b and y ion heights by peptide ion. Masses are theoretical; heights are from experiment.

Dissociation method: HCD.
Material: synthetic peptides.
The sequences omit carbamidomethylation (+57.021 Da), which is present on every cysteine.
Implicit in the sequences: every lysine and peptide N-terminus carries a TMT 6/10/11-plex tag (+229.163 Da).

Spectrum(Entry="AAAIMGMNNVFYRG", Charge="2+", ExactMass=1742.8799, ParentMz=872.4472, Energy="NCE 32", moz=[232.140, 301.207, 372.244, 395.204, 443.282, 542.272, 556.366, 641.341, 687.406, 744.428, 755.383, 834.931, 869.426, 875.468, 989.511, 1000.467, 1057.488, 1103.554, 1188.529, 1202.622, 1301.613, 1349.691, 1372.650, 1443.687], I=[70, 699, 659, 80, 999, 150, 839, 70, 470, 260, 40, 340, 110, 180, 90, 80, 430, 160, 490, 130, 210, 50, 170, 220], label=["y2", "b1", "b2", "y3", "b3", "y4", "b4", "y5", "b5", "b6", "y6", "b13++", "y7", "b7", "b8", "y8", "y9", "b9", "y10", "b10", "y11", "b11", "y12", "y13"])

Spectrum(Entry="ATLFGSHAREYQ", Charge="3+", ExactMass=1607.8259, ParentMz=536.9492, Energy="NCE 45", moz=[147.076, 301.207, 310.140, 402.193, 402.255, 472.264, 474.220, 507.782, 515.339, 585.833, 595.283, 662.407, 666.321, 719.429, 803.379, 806.461, 890.411, 947.433, 1094.501], I=[150, 330, 50, 80, 999, 20, 10, 20, 739, 30, 80, 150, 290, 160, 100, 100, 40, 100, 30], label=["y1", "b1", "y2", "y6++", "b2", "b7++", "y8++", "b8++", "b3", "b9++", "y4", "b4", "y5", "b5", "y6", "b6", "y7", "y8", "y9"])

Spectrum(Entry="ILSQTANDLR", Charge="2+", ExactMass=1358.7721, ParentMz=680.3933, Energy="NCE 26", moz=[175.119, 288.203, 343.254, 403.230, 456.338, 543.370, 588.310, 689.358, 772.477, 817.416, 843.514, 904.448, 957.557, 1017.532, 1072.584, 1185.668], I=[90, 999, 150, 10, 90, 30, 10, 20, 40, 20, 30, 80, 20, 150, 739, 40], label=["y1", "y2", "b1", "y3", "b2", "b3", "y5", "y6", "b5", "y7", "b6", "y8", "b7", "y9", "b8", "b9"])

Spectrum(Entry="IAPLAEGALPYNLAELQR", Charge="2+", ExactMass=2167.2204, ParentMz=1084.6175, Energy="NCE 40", moz=[175.119, 303.178, 343.254, 414.291, 416.262, 545.304, 616.341, 624.428, 695.465, 729.425, 824.508, 843.468, 881.529, 952.567, 1006.532, 1065.651, 1103.584, 1216.668, 1287.706, 1344.727, 1473.770, 1544.807, 1657.891, 1754.944, 1825.981], I=[220, 50, 999, 719, 200, 50, 80, 160, 140, 100, 110, 70, 160, 280, 40, 210, 470, 120, 60, 340, 120, 140, 60, 380, 170], label=["y1", "y2", "b1", "b2", "y3", "y4", "y5", "b4", "b5", "y6", "b6", "y7", "b7", "b8", "y8", "b9", "y9", "y10", "y11", "y12", "y13", "y14", "y15", "y16", "y17"])

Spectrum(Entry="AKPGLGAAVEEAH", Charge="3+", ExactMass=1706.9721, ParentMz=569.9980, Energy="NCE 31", moz=[156.077, 227.114, 301.207, 329.736, 356.156, 406.773, 463.315, 485.199, 491.826, 527.345, 562.863, 584.267, 612.397, 655.305, 658.465, 676.919, 704.393, 741.440, 776.959, 783.363, 1050.521, 1053.682], I=[959, 310, 20, 110, 50, 20, 70, 30, 50, 140, 529, 10, 430, 20, 40, 579, 20, 999, 729, 20, 30, 10], label=["y1", "y2", "b1", "b2++", "y3", "b4++", "b5++", "y4", "b6++", "b7++", "b8++", "y5", "b9++", "y6", "b2", "b10++", "y12++", "b11++", "b12++", "y8", "y11", "b7"])

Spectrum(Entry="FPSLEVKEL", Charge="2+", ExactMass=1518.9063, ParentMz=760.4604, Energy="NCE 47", moz=[377.239, 423.760, 474.291, 561.323, 618.402, 674.407, 717.471, 803.450, 846.513, 902.518, 959.597, 1046.630, 1143.682], I=[999, 40, 80, 250, 400, 150, 200, 290, 160, 70, 40, 60, 140], label=["b1", "y5++", "b2", "b3", "y3", "b4", "y4", "b5", "y5", "b6", "y6", "y7", "y8"])

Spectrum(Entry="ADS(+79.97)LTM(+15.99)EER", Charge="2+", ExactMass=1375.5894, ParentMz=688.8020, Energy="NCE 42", moz=[175.119, 301.207, 304.162, 416.234, 433.204], I=[959, 280, 999, 769, 120], label=["y1", "b1", "y2", "b2", "y3"])

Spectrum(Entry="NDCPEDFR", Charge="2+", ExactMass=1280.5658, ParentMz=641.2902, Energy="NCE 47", moz=[175.119, 322.187, 344.213, 437.214, 459.240, 619.271, 663.310, 823.340, 845.366, 960.393], I=[420, 999, 120, 30, 280, 100, 20, 40, 10, 20], label=["y1", "y2", "b1", "y3", "b2", "b3", "y5", "y6", "b5", "b6"])